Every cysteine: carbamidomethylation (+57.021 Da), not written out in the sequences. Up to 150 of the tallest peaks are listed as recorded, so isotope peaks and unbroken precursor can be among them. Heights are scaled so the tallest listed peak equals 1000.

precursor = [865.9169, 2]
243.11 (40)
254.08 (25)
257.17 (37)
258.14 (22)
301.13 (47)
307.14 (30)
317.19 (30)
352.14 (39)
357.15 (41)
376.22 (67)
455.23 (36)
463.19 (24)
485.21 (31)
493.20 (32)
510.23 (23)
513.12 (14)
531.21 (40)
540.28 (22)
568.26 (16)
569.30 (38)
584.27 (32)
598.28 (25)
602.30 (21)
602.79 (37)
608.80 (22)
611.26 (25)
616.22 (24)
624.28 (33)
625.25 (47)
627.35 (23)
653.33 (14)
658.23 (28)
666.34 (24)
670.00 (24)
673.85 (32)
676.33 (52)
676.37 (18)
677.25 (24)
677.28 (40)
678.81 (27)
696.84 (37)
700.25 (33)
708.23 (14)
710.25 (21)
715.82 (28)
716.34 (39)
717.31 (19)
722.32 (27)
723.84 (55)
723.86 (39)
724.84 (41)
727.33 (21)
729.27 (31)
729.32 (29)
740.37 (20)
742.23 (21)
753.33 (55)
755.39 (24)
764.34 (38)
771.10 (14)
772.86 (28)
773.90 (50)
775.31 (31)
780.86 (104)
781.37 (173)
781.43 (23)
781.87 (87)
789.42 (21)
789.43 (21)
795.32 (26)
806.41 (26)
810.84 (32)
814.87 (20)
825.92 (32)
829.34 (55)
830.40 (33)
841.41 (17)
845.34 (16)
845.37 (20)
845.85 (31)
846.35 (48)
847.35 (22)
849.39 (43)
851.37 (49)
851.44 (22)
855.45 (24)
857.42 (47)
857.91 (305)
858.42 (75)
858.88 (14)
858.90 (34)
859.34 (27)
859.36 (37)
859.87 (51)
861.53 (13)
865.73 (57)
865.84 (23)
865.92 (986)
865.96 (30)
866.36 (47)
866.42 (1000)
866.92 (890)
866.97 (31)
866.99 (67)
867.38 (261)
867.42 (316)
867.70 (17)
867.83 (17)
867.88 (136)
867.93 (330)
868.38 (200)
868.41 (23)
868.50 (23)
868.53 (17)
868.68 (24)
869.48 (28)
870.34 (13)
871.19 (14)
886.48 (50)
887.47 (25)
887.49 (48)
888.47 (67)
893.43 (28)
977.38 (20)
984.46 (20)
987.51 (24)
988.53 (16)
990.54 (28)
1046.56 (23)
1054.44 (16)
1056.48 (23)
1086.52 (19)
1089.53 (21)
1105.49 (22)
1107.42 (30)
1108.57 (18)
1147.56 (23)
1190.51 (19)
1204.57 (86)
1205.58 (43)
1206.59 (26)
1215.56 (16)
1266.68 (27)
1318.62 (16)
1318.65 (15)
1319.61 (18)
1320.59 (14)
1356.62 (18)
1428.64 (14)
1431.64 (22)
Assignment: AVNQNGCTPLHYAASK
Certainty: high, 99%
Competing matches: none found
PTMs: only the fixed ones
Formula: C73H115N23O24S
Calculated monoisotopic mass: 1729.8206 Da
Precursor error: -0.8 ppm
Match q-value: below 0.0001
Protein's organism: Homo sapiens
Precursor neutral mass: 1729.819 Da
Cleavage: one end was not made by the enzyme
Order taken from the database: H11-Y12, A13-K16
Explained peaks: 257.17 (a3), 376.22 (y4), 510.23 (b5-NH3), 584.27 (b6), 602.79 (y11^2+), 676.33 (y6), 723.84 (y13^2+), 780.86 (y14^2+), 781.37 (y14^2+ isotope), 781.87 (y14^2+ 2nd isotope), 789.42 (y7), 830.40 (y15^2+), 845.34 (b8), 857.42 (parent-NH3^2+), 865.92 (parent^2+), 866.42 (parent^2+ isotope), 866.92 (parent^2+ 2nd isotope), 886.48 (y8), 887.49 (y8 isotope), 987.51 (y9), 1147.56 (y10), 1204.57 (y11), 1205.58 (y11 isotope), 1206.59 (y11 2nd isotope), 1318.62 (y12), 1428.64 (y13-H2O)

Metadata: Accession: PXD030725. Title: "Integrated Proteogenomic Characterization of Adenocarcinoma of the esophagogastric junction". organism=Homo sapiens. Conditions of this sample: material: esophagogastric junction tissue. Proteins were digested with trypsin. Instrument | autoflex.